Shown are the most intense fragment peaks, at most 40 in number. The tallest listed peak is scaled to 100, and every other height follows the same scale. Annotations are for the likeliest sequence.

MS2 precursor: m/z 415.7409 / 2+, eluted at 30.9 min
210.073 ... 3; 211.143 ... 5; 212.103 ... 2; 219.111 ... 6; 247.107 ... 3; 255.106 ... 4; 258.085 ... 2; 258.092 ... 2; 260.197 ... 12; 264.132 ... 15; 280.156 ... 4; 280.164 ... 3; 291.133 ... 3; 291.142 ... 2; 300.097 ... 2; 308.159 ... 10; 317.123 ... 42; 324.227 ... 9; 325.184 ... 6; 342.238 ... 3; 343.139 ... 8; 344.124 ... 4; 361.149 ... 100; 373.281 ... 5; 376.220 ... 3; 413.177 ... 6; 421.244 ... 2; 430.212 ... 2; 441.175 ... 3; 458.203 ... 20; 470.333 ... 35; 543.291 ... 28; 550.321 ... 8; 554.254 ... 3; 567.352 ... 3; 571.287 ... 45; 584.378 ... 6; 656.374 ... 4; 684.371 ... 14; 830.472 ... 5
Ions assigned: internal PL at 211.143; y2 at 260.197; internal PLI at 324.227; b3-18 at 343.139; b3-17 at 344.124; b3 at 361.149; y3 at 373.281; a4 at 430.212; b4-17 at 441.175; b4 at 458.203; y4 at 470.333; a5 at 543.291; b5-17 at 554.254; b5 at 571.287; a6 at 656.374; b6 at 684.371; p at 830.472
Ranked matches:
#1 VNM(+15.99)PLIK, 0.60
#2 other, 0.40
Precursor neutral mass: 829.467 Da

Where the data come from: Sample organism: Caulobacter vibrioides NA1000. The sample: strain: NA1000; material: whole cells. Cleaved with trypsin. Instrument | timsTOF Pro.